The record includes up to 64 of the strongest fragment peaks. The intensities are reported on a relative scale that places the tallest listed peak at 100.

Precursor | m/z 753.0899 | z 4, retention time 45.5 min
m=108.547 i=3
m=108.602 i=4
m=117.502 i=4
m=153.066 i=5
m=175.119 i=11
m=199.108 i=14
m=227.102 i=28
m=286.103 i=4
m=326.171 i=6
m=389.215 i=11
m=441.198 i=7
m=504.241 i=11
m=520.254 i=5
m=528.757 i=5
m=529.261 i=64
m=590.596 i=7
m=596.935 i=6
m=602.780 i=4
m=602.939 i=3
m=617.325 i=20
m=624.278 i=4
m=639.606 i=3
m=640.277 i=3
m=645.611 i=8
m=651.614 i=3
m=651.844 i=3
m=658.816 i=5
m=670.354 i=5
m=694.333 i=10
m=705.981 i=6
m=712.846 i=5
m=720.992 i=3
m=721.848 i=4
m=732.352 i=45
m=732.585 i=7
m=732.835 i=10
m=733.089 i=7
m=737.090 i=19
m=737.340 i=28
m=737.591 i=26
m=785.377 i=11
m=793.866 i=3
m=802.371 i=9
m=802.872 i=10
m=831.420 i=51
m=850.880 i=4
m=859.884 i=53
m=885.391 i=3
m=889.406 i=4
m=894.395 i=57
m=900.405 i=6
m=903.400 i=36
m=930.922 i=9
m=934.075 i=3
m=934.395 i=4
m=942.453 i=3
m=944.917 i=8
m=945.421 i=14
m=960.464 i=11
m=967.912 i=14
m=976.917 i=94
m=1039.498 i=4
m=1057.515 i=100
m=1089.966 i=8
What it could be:
1. [Delta:H(2)C(2)]-RALTSDDDRPYADTDSM[Oxidation]PEVDLDVDR 65%
Neutral mass: 3008.330 Da
Assignments: 175.119: y1; 199.108: internal PE-CO; 227.102: internal PE; 326.171: internal PEV; 389.215: y3; 441.198: internal PEVD; 504.241: y4; 520.254: y9-H2O^2; 528.757: b9^2; 529.261: y9^2; 602.780: y10^2; 617.325: y5; 651.614: b17^3; 658.816: b11^2; 670.354: b6; 694.333: b12^2; 732.352: y6; 737.090: precursor-CH4SO^4; 737.340: precursor-CH4SO^4 isotope; 737.591: precursor-CH4SO^4 2nd isotope; 785.377: b7; 802.371: b14^2; 802.872: b14^2 isotope; 831.420: y7; 850.880: b15-H2O^2; 859.884: b15^2; 894.395: b16-H2O^2; 900.405: b8; 903.400: b16^2; 942.453: y8-H2O; 960.464: y8; 967.912: b17-H2O^2; 976.917: b17^2; 1057.515: y9; 1089.966: b19^2

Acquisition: The sample under study is from Caenorhabditis elegans. Sample conditions: treatment: BS3 cross-linking; dose: 0.5 mM BS3; extract: in-gel trypsin digest of cross-linked bands. Peptides were produced with trypsin as the protease. The instrument used was Orbitrap Ascend.